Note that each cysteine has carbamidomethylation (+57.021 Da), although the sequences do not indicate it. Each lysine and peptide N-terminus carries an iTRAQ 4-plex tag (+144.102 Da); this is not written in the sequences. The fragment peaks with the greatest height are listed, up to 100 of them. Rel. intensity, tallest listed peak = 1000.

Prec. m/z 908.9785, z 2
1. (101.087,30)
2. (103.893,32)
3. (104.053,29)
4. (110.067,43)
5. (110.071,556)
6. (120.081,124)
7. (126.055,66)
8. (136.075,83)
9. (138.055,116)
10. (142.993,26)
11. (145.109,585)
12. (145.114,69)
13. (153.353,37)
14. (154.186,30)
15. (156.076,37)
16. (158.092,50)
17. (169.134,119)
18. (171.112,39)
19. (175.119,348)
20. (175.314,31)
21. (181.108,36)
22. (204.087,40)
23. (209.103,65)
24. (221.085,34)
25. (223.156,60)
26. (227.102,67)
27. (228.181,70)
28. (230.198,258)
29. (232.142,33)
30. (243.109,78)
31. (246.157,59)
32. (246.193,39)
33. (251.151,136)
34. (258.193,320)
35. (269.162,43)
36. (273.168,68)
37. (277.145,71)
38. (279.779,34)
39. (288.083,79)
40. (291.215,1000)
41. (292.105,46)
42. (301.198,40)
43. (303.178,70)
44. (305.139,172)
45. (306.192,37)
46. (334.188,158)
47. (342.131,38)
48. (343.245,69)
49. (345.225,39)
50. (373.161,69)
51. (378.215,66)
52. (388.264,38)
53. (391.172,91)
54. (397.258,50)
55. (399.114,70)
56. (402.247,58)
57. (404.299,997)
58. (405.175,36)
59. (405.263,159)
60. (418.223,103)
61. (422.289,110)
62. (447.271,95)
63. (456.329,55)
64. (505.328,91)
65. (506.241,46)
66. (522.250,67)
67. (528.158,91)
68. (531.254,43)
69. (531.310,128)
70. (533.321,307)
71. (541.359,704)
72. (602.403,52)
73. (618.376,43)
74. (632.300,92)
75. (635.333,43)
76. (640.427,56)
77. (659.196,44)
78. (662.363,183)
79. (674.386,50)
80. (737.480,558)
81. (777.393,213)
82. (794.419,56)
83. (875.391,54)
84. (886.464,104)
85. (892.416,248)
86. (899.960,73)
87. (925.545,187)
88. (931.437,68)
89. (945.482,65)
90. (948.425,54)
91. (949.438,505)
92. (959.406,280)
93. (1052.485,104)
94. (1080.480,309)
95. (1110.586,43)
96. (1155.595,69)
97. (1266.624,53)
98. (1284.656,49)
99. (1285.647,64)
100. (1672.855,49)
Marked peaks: 104.053: Imm-M, 110.071: Imm-H, 120.081: Imm-F, 145.109: cleaved tag, 223.156: int. HL-CO, 230.198: a1, 251.151: int. HL, 258.193: b1, 288.083: int. DN(+0.98)G, 291.215: y1, 334.188: int. PVH, 404.299: y2, 405.175: int. FQE, 405.263: b2, 447.271: int. PVHL, 505.328: a3, 533.321: b3, 541.359: y3, 640.427: y4, 662.363: b4, 737.480: y5, 777.393: b5, 875.391: b6-NH3, 892.416: b6, 925.545: y7, 931.437: b7-H2O, 949.438: b7, 1052.485: a8, 1080.480: b8, 1155.595: y9, 1266.624: y10-H2O
Proposed peptide: LFQEDN(+0.98)GMPVHLK (confidence 0.99)
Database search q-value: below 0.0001; Residues the ladder does not order: none

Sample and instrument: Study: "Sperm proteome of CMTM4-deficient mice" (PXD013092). Species sampled: Mus musculus. Conditions of this sample: material: sperm; itraq mix: Cmtm4 knockout and wild type. The digest was prepared with trypsin. Source instrument: Q Exactive.